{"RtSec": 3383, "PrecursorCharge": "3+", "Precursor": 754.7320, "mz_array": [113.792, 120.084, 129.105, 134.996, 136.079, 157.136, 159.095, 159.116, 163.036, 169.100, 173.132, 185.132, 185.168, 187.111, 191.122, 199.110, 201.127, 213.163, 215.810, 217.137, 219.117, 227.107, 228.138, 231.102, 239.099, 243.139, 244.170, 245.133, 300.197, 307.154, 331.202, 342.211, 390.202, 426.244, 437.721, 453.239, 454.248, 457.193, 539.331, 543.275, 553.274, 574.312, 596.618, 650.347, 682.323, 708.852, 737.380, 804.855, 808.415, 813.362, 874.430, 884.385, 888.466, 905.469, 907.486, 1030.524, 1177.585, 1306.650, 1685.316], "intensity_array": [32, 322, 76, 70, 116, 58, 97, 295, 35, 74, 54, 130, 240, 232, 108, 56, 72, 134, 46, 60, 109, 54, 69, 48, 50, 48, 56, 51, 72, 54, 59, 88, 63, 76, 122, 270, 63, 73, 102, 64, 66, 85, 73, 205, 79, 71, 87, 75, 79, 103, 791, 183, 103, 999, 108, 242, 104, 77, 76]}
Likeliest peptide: (carb)-KSVLC(cam)STPTINIPASPFMQK - 0.60; or other - 0.40
Neutral mass: 2261.174 Da
Fragment annotation: 120.084 -> imm F; 307.154 -> b5-H2O^2+; 453.239 -> y8^2+; 553.274 -> y4; 808.415 -> y7; 905.469 -> y8

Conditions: Taxonomy: Homo sapiens. Digestion was done with trypsin. These are HCD spectra.